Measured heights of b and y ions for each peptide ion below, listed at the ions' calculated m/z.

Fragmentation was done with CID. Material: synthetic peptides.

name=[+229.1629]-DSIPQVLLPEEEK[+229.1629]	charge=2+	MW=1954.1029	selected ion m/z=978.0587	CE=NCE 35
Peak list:
345.197,18 [b1]
376.276,23 [y1]
432.229,25 [b2]
487.274,9 [y6^2]
505.318,15 [y2]
545.313,60 [b3]
593.350,4 [y8^2]
634.361,13 [y3]
642.366,5 [b4]
705.906,3 [y10^2]
763.404,5 [y4]
770.425,9 [b5]
805.964,1 [y12^2]
860.456,99 [y5]
869.493,34 [b6]
973.540,2 [y6]
982.577,10 [b7]
1086.624,25 [y7]
1095.661,55 [b8]
1185.693,11 [y8]
1192.714,5 [b9]
1313.751,4 [y9]
1321.756,1 [b10]
1410.804,100 [y10]
1450.799,3 [b11]
1523.888,3 [y11]
1579.842,8 [b12]
1610.920,14 [y12]
END

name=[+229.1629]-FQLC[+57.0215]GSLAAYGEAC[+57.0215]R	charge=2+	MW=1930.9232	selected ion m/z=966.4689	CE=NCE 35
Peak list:
335.150,2 [y2]
377.239,47 [b1]
406.187,30 [y3]
505.297,86 [b2]
535.229,5 [y4]
549.256,12 [y10^2]
592.251,33 [y5]
618.381,47 [b3]
714.324,5 [y13^2]
755.314,47 [y6]
778.412,40 [b4]
826.351,53 [y7]
835.433,30 [b5]
897.388,56 [y8]
922.465,67 [b6]
1010.472,35 [y9]
1035.549,58 [b7]
1097.504,23 [y10]
1106.587,74 [b8]
1154.526,84 [y11]
1177.624,74 [b9]
1314.557,100 [y12]
1340.687,33 [b10]
1397.708,14 [b11]
1427.641,60 [y13]
1526.751,35 [b12]
1555.699,70 [y14]
1597.788,9 [b13]
1757.819,26 [b14]
END

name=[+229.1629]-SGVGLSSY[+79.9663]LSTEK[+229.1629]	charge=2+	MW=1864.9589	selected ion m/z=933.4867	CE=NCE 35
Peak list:
317.202,18 [b1]
374.224,31 [b2]
376.276,77 [y1]
473.292,67 [b3]
505.318,32 [y2]
525.260,1 [y6^2]
530.314,71 [b4]
606.366,29 [y3]
643.398,89 [b5]
668.834,2 [y9^2]
693.398,55 [y4]
697.344,2 [y10^2]
730.430,44 [b6]
746.879,2 [y11^2]
775.389,2 [y12^2]
806.482,41 [y5]
817.462,18 [b7]
1049.512,16 [y6]
1060.491,8 [b8]
1136.544,47 [y7]
1173.575,33 [b9]
1223.576,100 [y8]
1260.607,6 [b10]
1336.660,22 [y9]
1361.655,5 [b11]
1393.681,81 [y10]
1490.698,39 [b12]
1492.750,17 [y11]
1549.771,24 [y12]
END

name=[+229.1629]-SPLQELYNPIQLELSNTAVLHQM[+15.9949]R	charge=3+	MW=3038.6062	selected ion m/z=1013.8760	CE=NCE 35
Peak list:
435.734,8 [y7^2]
450.213,8 [y3]
527.339,8 [b3]
543.280,5 [y9^2]
587.272,37 [y4]
643.338,5 [y11^2]
655.398,5 [b4]
700.356,32 [y5]
707.859,5 [y12^2]
784.440,29 [b5]
799.424,13 [y6]
828.430,21 [y14^2]
870.461,34 [y7]
884.972,11 [y15^2]
897.524,39 [b6]
933.499,21 [y16^2]
971.509,29 [y8]
990.520,16 [y17^2]
1060.588,29 [b7]
1072.052,8 [y18^2]
1085.552,26 [y9]
1172.584,26 [y10]
1174.631,100 [b8]
1193.115,13 [y20^2]
1271.683,11 [b9]
1285.668,13 [y11]
1295.708,21 [b21^2]
1313.687,3 [y22^2]
1359.737,13 [b22^2]
1362.213,26 [y23^2]
1384.767,18 [b10]
1414.711,5 [y12]
1433.255,11 [b23^2]
1512.826,13 [b11]
1527.795,13 [y13]
1625.910,5 [b12]
1655.853,11 [y14]
1754.953,13 [b13]
1865.990,5 [y16]
1868.037,8 [b14]
END

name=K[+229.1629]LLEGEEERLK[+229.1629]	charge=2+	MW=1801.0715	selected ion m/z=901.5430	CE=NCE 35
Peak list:
376.276,30 [y1]
385.752,1 [b5^2]
471.349,100 [b2]
489.360,29 [y2]
579.316,2 [b8^2]
645.461,3 [y3]
657.367,9 [b9^2]
666.372,16 [y9^2]
713.476,7 [b4]
713.909,2 [b10^2]
722.914,1 [y10^2]
770.497,11 [b5]
774.503,2 [y4]
1089.610,9 [y7]
1313.726,2 [b9]
1331.737,48 [y9]
1426.810,30 [b10]
1444.821,6 [y10]
END

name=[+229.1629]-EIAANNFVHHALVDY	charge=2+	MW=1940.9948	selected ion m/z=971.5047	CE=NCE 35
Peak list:
359.213,3 [b1]
472.297,3 [b2]
543.334,5 [b3]
613.330,20 [b9^2]
614.371,4 [b4]
681.859,37 [b10^2]
700.341,1 [y12^2]
717.357,75 [y6]
728.414,4 [b5]
773.920,75 [b12^2]
823.454,60 [b13^2]
842.457,7 [b6]
854.416,13 [y7]
880.968,100 [b14^2]
953.484,7 [y8]
989.525,13 [b7]
1088.594,33 [b8]
1100.552,1 [y9]
1225.653,21 [b9]
1328.638,1 [y11]
1362.712,2 [b10]
1399.675,2 [y12]
1470.712,3 [y13]
1583.797,1 [y14]
END

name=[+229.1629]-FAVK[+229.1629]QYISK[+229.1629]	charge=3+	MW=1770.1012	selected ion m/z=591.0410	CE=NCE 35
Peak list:
376.276,23 [y1]
377.239,27 [b1]
448.276,23 [b2]
452.805,41 [b4^2]
463.308,68 [y2]
516.834,91 [b5^2]
547.344,23 [b3]
576.392,59 [y3]
598.366,86 [b6^2]
612.889,45 [y6^2]
654.908,73 [b7^2]
662.424,36 [y7^2]
698.424,100 [b8^2]
739.455,32 [y4]
867.514,18 [y5]
END

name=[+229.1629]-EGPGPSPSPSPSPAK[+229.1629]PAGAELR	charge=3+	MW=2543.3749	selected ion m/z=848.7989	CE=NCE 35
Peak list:
288.203,18 [y2]
359.213,11 [b1]
416.234,10 [b2]
417.246,2 [y3]
513.287,2 [b3]
535.830,3 [y8^2]
545.304,3 [y5]
570.308,13 [b4]
571.348,4 [y9^2]
616.341,1 [y6]
619.875,38 [y10^2]
663.391,1 [y11^2]
667.361,2 [b5]
711.917,62 [y12^2]
713.394,45 [y7]
754.393,27 [b6]
755.433,10 [y13^2]
803.959,29 [y14^2]
896.002,38 [y16^2]
916.501,48 [b15^2]
938.478,25 [b8]
939.518,10 [y17^2]
988.044,18 [y18^2]
1000.546,6 [b17^2]
1016.555,4 [y19^2]
1029.057,5 [b18^2]
1064.576,2 [b19^2]
1065.081,32 [y20^2]
1070.652,4 [y8]
1093.592,44 [y21^2]
1122.563,20 [b10]
1129.097,100 [b20^2]
1141.689,2 [y9]
1185.639,19 [b21^2]
1238.742,13 [y10]
1306.648,8 [b12]
1325.774,4 [y11]
1422.827,8 [y12]
1474.738,3 [b14]
1509.859,2 [y13]
1606.911,5 [y14]
END

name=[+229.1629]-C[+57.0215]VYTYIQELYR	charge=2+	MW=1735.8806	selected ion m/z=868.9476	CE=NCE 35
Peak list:
338.182,5 [y2]
354.687,2 [y5^2]
390.201,64 [b1]
451.266,31 [y3]
489.269,46 [b2]
543.285,3 [y8^2]
580.309,13 [y4]
624.817,12 [y9^2]
652.333,40 [b3]
674.351,4 [y10^2]
708.367,30 [y5]
753.380,43 [b4]
821.452,24 [y6]
916.444,54 [b5]
984.515,38 [y7]
1029.528,61 [b6]
1085.563,53 [y8]
1157.586,23 [b7]
1248.626,100 [y9]
1286.629,51 [b8]
1347.694,67 [y10]
1399.713,20 [b9]
1562.776,16 [b10]
END

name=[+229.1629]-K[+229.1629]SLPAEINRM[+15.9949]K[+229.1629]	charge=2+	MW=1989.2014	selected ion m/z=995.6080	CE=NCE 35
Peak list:
376.276,7 [y1]
523.311,4 [y2]
587.428,44 [b1]
656.405,9 [b8^2]
658.882,2 [y9^2]
674.460,31 [b2]
679.412,7 [y3]
702.398,4 [y10^2]
734.456,33 [b9^2]
787.544,84 [b3]
793.455,7 [y4]
807.974,24 [b10^2]
884.597,47 [b4]
906.539,49 [y5]
955.634,100 [b5]
1035.582,9 [y6]
1084.677,60 [b6]
1106.619,2 [y7]
1197.761,11 [b7]
1203.672,58 [y8]
1311.804,16 [b8]
1316.756,18 [y9]
1403.788,29 [y10]
1467.905,16 [b9]
1614.940,2 [b10]
END

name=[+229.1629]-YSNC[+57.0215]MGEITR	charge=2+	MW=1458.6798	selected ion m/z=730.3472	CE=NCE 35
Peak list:
276.167,3 [y2]
288.161,3 [y5^2]
389.251,33 [y3]
393.234,28 [b1]
433.697,2 [y7^2]
480.266,13 [b2]
518.293,5 [y4]
575.315,17 [y5]
594.308,17 [b3]
706.355,22 [y6]
754.339,28 [b4]
866.386,13 [y7]
885.380,33 [b5]
942.401,20 [b6]
980.429,20 [y8]
1067.461,70 [y9]
1071.444,100 [b7]
1184.528,32 [b8]
1285.575,32 [b9]
END

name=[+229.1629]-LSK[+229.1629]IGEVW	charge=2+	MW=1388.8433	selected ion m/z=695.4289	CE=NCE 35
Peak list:
304.166,1 [y2]
343.254,5 [b1]
430.286,2 [b2]
450.818,9 [b4^2]
479.328,8 [b5^2]
543.850,100 [b6^2]
593.384,59 [b7^2]
603.314,1 [y5]
787.544,2 [b3]
900.628,2 [b4]
957.650,1 [b5]
960.572,3 [y6]
1047.604,12 [y7]
1086.692,4 [b6]
1185.761,1 [b7]
END

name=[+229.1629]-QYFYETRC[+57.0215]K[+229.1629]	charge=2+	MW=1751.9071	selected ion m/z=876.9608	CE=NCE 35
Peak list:
358.229,36 [b1]
376.276,17 [y1]
521.292,27 [b2]
536.306,27 [y2]
543.284,10 [y6^2]
609.311,13 [b7^2]
616.818,3 [y7^2]
668.361,38 [b3]
689.327,14 [b8^2]
692.407,13 [y3]
698.350,81 [y8^2]
793.455,95 [y4]
831.424,60 [b4]
922.498,21 [y5]
960.466,100 [b5]
1061.514,6 [b6]
1085.561,29 [y6]
1217.615,24 [b7]
1232.630,35 [y7]
1377.646,14 [b8]
1395.693,92 [y8]
END

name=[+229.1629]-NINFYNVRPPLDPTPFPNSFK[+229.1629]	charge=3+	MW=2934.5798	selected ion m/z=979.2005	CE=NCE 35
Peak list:
344.213,1 [b1]
376.276,3 [y1]
457.297,1 [b2]
571.340,1 [b3]
625.846,3 [b8^2]
718.409,1 [b4]
821.472,4 [y5]
836.954,100 [b12^2]
843.459,2 [y13^2]
881.472,1 [b5]
921.509,1 [y14^2]
936.004,1 [b14^2]
971.043,1 [y15^2]
995.515,1 [b6]
1028.065,2 [y16^2]
1058.065,1 [b16^2]
1065.593,4 [y7]
1094.583,1 [b7]
1106.591,1 [b17^2]
1240.152,1 [y19^2]
1250.684,1 [b8]
1263.693,31 [y9]
1296.694,1 [y20^2]
1672.901,1 [b12]
END